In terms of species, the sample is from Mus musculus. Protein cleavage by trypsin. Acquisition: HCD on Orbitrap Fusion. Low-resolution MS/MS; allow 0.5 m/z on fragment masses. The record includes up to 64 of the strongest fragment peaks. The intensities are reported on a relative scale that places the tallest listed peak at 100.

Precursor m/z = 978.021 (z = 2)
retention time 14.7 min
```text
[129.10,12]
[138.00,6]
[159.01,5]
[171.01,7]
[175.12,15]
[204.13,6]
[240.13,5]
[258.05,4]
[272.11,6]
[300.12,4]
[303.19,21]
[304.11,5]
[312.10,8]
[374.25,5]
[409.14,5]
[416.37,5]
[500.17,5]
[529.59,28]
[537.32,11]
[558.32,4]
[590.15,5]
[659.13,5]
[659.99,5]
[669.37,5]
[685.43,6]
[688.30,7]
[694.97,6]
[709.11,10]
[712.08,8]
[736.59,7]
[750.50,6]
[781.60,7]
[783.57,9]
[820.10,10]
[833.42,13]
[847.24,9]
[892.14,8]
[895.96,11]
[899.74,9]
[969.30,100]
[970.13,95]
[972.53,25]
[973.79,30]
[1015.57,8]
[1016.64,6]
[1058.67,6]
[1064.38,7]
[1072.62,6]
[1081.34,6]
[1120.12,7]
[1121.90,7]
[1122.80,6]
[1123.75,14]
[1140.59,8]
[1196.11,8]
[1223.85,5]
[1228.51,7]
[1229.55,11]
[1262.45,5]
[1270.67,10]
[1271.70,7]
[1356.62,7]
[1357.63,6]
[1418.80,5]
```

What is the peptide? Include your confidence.
LWGTARPGSHLLEQHPR
Reliability: 99%

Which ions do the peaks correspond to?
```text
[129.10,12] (unknown)
[138.00,6] (unknown)
[159.01,5] (immonium W)
[171.01,7] (unknown)
[175.12,15] (y1)
[204.13,6] (unknown)
[240.13,5] (unknown)
[258.05,4] (unknown)
[272.11,6] (unknown)
[300.12,4] (b2)
[303.19,21] (unknown)
[304.11,5] (unknown)
[312.10,8] (unknown)
[374.25,5] (unknown)
[409.14,5] (y3)
[416.37,5] (unknown)
[500.17,5] (unknown)
[529.59,28] (unknown)
[537.32,11] (y4)
[558.32,4] (unknown)
[590.15,5] (unknown)
[659.13,5] (unknown)
[659.99,5] (unknown)
[669.37,5] (unknown)
[685.43,6] (b6)
[688.30,7] (unknown)
[694.97,6] (unknown)
[709.11,10] (unknown)
[712.08,8] (unknown)
[736.59,7] (unknown)
[750.50,6] (unknown)
[781.60,7] (unknown)
[783.57,9] (unknown)
[820.10,10] (unknown)
[833.42,13] (b15-18^2+)
[847.24,9] (unknown)
[892.14,8] (unknown)
[895.96,11] (unknown)
[899.74,9] (unknown)
[969.30,100] (precursor-18^2+)
[970.13,95] (unknown)
[972.53,25] (unknown)
[973.79,30] (unknown)
[1015.57,8] (unknown)
[1016.64,6] (unknown)
[1058.67,6] (unknown)
[1064.38,7] (unknown)
[1072.62,6] (unknown)
[1081.34,6] (unknown)
[1120.12,7] (unknown)
[1121.90,7] (unknown)
[1122.80,6] (unknown)
[1123.75,14] (unknown)
[1140.59,8] (unknown)
[1196.11,8] (unknown)
[1223.85,5] (unknown)
[1228.51,7] (unknown)
[1229.55,11] (unknown)
[1262.45,5] (unknown)
[1270.67,10] (y11)
[1271.70,7] (unknown)
[1356.62,7] (unknown)
[1357.63,6] (unknown)
[1418.80,5] (b13)
```

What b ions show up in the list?
b2, b6 and b13.